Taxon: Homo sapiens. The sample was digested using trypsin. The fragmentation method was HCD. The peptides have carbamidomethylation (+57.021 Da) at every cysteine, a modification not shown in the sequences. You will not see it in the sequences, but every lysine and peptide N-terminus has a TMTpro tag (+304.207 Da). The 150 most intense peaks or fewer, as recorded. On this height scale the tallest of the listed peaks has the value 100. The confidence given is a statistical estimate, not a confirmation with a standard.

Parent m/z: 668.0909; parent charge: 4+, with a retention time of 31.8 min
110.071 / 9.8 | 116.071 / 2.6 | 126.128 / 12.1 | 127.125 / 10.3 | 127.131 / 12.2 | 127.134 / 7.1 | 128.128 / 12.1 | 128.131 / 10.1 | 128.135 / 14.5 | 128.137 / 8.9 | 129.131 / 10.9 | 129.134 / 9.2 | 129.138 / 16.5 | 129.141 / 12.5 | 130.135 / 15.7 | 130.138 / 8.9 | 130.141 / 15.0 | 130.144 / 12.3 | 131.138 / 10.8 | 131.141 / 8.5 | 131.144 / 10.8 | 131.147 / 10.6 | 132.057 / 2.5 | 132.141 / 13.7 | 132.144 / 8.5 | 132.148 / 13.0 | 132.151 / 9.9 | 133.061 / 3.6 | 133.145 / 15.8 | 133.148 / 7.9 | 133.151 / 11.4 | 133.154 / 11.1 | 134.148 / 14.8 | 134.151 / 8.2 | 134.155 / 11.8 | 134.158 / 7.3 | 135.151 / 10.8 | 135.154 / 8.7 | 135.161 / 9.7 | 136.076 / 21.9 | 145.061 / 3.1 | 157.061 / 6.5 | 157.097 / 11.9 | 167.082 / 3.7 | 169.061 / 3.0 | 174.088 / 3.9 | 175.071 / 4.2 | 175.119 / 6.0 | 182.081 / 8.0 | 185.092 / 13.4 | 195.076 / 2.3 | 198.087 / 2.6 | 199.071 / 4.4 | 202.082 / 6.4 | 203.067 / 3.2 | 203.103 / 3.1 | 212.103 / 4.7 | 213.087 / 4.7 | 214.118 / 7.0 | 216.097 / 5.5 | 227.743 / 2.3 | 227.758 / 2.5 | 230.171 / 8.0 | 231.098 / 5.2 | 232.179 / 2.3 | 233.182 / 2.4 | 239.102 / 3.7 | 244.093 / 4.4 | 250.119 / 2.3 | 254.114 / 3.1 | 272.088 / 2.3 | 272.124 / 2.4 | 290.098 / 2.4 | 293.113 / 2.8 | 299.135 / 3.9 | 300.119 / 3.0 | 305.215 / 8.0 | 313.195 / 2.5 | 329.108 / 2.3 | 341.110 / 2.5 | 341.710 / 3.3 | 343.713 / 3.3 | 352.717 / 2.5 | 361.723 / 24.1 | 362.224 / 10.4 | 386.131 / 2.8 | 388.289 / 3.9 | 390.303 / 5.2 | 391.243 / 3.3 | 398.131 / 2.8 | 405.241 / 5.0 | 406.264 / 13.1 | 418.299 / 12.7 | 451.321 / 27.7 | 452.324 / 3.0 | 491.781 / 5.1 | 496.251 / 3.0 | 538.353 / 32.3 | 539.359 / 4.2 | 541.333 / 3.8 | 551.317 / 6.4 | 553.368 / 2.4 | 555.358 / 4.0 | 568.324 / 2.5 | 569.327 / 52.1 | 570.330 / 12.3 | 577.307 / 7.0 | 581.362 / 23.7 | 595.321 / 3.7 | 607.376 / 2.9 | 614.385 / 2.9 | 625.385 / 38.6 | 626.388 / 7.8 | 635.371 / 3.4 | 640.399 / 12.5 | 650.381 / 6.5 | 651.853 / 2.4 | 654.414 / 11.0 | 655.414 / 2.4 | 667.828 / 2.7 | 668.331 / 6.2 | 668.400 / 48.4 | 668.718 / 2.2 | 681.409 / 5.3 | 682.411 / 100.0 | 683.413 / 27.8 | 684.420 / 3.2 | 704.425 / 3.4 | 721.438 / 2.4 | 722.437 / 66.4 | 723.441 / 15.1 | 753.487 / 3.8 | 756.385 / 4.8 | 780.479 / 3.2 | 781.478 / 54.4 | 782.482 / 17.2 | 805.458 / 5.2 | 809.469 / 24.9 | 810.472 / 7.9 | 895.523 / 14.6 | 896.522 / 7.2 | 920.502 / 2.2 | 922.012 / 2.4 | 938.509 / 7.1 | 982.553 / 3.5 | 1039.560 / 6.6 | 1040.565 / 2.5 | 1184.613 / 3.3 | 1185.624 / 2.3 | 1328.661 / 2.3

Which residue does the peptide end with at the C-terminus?
Lysine, i.e. K.

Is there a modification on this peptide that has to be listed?
None.

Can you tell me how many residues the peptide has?
A total of 20 residues.

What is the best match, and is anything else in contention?
1. TYLVNSSDSGSSQTESPSSK (prob. 99%)

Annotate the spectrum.
* 126.128 = tag reporter
* 127.125 = tag reporter
* 127.131 = tag reporter
* 127.134 = tag reporter
* 128.128 = tag reporter
* 128.131 = tag reporter
* 128.135 = tag reporter
* 128.137 = tag reporter
* 129.131 = tag reporter
* 129.134 = tag reporter
* 129.138 = tag reporter
* 129.141 = tag reporter
* 130.135 = tag reporter
* 130.138 = tag reporter
* 130.141 = tag reporter
* 130.144 = tag reporter
* 131.138 = tag reporter
* 131.141 = tag reporter
* 131.144 = tag reporter
* 131.147 = tag reporter
* 132.141 = tag reporter
* 132.144 = tag reporter
* 132.148 = tag reporter
* 132.151 = tag reporter
* 133.145 = tag reporter
* 133.148 = tag reporter
* 133.151 = tag reporter
* 133.154 = tag reporter
* 134.148 = tag reporter
* 134.151 = tag reporter
* 134.155 = tag reporter
* 134.158 = tag reporter
* 135.151 = tag reporter
* 135.154 = tag reporter
* 135.161 = tag reporter
* 136.076 = Y immonium
* 145.061 = internal SG
* 157.061 = internal SS-18
* 157.097 = internal SP-28
* 167.082 = internal SP-18
* 174.088 = internal NS-28
* 175.071 = internal SS
* 185.092 = internal SP
* 198.087 = internal SQ-18
* 202.082 = internal NS
* 203.067 = internal SD
* 203.103 = internal TE-28
* 213.087 = internal TE-18
* 214.118 = internal VN
* 216.097 = internal SQ
* 231.098 = internal TE
* 254.114 = internal SPS-18
* 272.088 = internal SSD-18
* 272.124 = internal SPS
* 290.098 = internal SSD
* 305.215 = whole tag
* 313.195 = y3^2+
* 352.717 = y4-18^2+
* 361.723 = y4^2+
* 362.224 = y4^2+ iso1
* 405.241 = y5^2+
* 406.264 = b1
* 451.321 = y1
* 452.324 = y1 iso1
* 538.353 = y2
* 539.359 = y2 iso1
* 541.333 = a2
* 551.317 = b2-18
* 569.327 = b2
* 570.330 = b2 iso1
* 607.376 = y3-18
* 625.385 = y3
* 626.388 = y3 iso1
* 654.414 = a3
* 655.414 = a3 iso1
* 682.411 = b3
* 683.413 = b3 iso1
* 684.420 = b3 iso2
* 704.425 = y4-18
* 722.437 = y4
* 723.441 = y4 iso1
* 753.487 = a4
* 781.478 = b4
* 782.482 = b4 iso1
* 809.469 = y5
* 810.472 = y5 iso1
* 895.523 = b5
* 896.522 = b5 iso1
* 920.502 = y6-18
* 938.509 = y6
* 982.553 = b6
* 1039.560 = y7
* 1040.565 = y7 iso1
* 1184.613 = b8
* 1185.624 = b8 iso1
* 1328.661 = b10

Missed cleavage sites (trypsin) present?
Missed sites: 0.